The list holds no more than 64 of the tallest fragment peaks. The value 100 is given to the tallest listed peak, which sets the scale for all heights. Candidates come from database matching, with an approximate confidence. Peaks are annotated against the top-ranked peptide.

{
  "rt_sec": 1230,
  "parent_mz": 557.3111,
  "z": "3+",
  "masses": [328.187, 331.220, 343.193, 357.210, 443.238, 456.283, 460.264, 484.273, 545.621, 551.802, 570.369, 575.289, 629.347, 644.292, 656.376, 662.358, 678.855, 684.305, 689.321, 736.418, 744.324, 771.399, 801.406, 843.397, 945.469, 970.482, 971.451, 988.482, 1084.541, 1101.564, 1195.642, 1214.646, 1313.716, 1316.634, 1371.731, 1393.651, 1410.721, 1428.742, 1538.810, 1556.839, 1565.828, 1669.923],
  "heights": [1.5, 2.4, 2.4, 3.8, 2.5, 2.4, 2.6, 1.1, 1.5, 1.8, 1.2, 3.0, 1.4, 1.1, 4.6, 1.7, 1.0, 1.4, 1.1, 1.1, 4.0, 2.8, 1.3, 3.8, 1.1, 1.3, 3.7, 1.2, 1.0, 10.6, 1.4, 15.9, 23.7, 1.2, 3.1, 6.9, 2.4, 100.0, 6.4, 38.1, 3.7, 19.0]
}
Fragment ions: int DVL 328.19; y2+ 331.22; b3+ 357.21; y3-NH3+ 443.24; b4+ 456.28; y3+ 460.26; y4+ 575.29; y5-NH3+ 744.32; y6-NH3+ 843.40; y7-NH3+ 971.45; y7+ 988.48; y8-NH3+ 1084.54; y8+ 1101.56; y9+ 1214.65; y10+ 1313.72; y11-H2O+ 1410.72; y11+ 1428.74; y12+ 1556.84; prec+ 1669.92
Leading candidate: LKDVLLQVE[Carbamidomethyl]DERR
Est. probability: 70%
Also possible: other 30%
Observed mass: 1668.911 Da

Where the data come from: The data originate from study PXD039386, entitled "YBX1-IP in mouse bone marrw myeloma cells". Species sampled: Mus musculus. Cell lysis, YBX1 immunoprecipitation, SDS-PAGE, in-gel reduction (DTT), alkylation (iodoacetamide) and trypsin digestion, peptide extraction with acetonitrile/formic acid; LC-MS/MS on Q Exactive HF. Conditions of this sample: material: bone marrow myeloma cells; treatment: immunoprecipitation with anti-YBX1 antibody; extract: YBX1 immunoprecipitate, in-gel trypsin digest. The digesting enzyme was trypsin. Note that the data were acquired on Q Exactive HF with CID fragmentation.